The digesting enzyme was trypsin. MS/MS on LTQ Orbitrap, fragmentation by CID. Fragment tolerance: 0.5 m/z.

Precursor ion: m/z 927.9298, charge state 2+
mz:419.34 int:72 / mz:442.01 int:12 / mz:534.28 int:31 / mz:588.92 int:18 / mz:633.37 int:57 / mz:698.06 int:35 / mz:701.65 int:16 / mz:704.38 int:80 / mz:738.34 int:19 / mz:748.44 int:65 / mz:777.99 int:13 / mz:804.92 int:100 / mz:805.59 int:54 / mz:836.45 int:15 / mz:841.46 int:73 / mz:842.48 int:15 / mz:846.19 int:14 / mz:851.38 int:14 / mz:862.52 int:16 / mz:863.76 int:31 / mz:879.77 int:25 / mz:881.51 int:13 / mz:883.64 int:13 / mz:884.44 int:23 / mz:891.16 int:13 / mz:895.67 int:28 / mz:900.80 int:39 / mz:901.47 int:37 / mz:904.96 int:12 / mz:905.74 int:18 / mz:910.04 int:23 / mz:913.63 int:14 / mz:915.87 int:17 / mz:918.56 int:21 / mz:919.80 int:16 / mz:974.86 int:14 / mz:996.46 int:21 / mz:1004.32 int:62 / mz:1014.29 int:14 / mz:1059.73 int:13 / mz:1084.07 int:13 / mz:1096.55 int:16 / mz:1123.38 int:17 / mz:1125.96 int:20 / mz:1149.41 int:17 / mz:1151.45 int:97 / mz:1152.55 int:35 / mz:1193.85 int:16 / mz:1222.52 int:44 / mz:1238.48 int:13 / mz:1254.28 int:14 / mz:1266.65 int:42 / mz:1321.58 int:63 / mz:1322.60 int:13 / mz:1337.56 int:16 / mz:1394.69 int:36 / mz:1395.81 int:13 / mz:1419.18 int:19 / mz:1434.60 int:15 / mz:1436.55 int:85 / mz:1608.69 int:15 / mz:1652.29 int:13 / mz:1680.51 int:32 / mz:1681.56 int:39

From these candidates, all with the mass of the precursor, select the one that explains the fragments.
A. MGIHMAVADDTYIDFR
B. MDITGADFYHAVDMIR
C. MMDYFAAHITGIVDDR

B
Ion matches (b and y): 2 for A, 22 for B and 4 for C.

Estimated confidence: 99%
Fragment assignments:
419.34,y3+
534.28,y4+
633.37,y5+
704.38,y6+
841.46,y7+
1004.32,y8+
1266.65,y10+
1337.56,y11+
1394.69,y12+
698.06,y12++
748.44,y13++
1608.69,y14+
804.92,y14++
862.52,y15++
851.38,b8+
1014.29,b9+
1222.52,b11+
1321.58,b12+
1436.55,b13+
996.46,b9-H2O+
1151.45,b10+ or y9+
842.48,y7+ isotope
1322.60,b12+ isotope
1395.81,y12+ isotope